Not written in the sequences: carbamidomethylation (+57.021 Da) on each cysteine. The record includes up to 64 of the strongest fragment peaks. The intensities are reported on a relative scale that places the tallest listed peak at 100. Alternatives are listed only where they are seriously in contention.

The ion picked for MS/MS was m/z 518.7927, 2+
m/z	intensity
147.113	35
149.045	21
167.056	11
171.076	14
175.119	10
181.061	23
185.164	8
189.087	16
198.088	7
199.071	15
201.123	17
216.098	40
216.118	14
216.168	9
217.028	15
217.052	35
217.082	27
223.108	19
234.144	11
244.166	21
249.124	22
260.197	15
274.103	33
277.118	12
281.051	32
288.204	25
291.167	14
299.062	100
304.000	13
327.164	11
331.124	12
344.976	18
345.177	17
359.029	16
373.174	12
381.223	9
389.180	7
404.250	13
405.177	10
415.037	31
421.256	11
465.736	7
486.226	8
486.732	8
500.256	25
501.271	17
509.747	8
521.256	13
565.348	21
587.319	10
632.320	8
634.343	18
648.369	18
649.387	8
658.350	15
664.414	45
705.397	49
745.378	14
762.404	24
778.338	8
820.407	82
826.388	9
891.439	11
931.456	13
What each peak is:
147.113 → y1
244.166 → y2
381.223 → y3
565.348 → y5
664.414 → y6
217.082 → b2
274.103 → b3
373.174 → b4
199.071 → b2-H2O
189.087 → a2
345.177 → a4
Proposed peptide: TDGVVAIHPK - 0.99
Modifications: none | Calculated mass: 1035.5713 Da | Mass error: -0.4 ppm | Intensity explained: 20% | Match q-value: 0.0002 | Taxon: Bos taurus | Measured neutral mass: 1035.571 Da | Order taken from the database: T1-D2, A6-I7
Probable co-eluting peptide: FEQLSESAK (2+), giving b2 277.118, b3 405.177, y5 521.256, y6 634.343, y7 762.404, y8 891.439

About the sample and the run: Organism(s): Bos taurus. The sample: material: hypothalamic arcuate nucleus. Proteolysis was carried out with trypsin. Fragmentation was carried out by HCD, with Q Exactive HF as the instrument.